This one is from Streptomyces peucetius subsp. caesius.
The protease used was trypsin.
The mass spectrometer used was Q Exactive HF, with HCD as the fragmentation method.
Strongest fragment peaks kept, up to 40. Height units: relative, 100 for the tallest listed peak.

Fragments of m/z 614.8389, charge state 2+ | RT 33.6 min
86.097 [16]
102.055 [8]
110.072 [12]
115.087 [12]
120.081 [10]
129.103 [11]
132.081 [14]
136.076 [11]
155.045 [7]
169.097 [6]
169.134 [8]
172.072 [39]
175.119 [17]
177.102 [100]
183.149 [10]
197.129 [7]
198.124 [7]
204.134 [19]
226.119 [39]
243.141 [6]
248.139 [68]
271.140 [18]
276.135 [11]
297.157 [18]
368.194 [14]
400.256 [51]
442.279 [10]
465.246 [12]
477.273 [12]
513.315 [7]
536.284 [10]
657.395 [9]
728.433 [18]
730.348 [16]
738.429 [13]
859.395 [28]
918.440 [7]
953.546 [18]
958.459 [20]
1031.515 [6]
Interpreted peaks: y2 (204.134); y4 (400.256); y7 (657.395); y8 (728.433); y10 (953.546); y10++ (477.273); b2 (276.135); b7 (730.348); y1-H2O (129.103); a1 (177.102); a2 (248.139); int(AP) (169.097); int(VP-CO) (169.134); int(VP) (197.129); int(PQ-CO) (198.124); int(PQ) (226.119); int(QAA) (271.140); int(APQ) (297.157); int(APQA) (368.194); immonium F (120.081)
Potential peptides:
* [+57.0215]-FAPQAASVPVGK - 0.70
Measured neutral mass: 1227.663 Da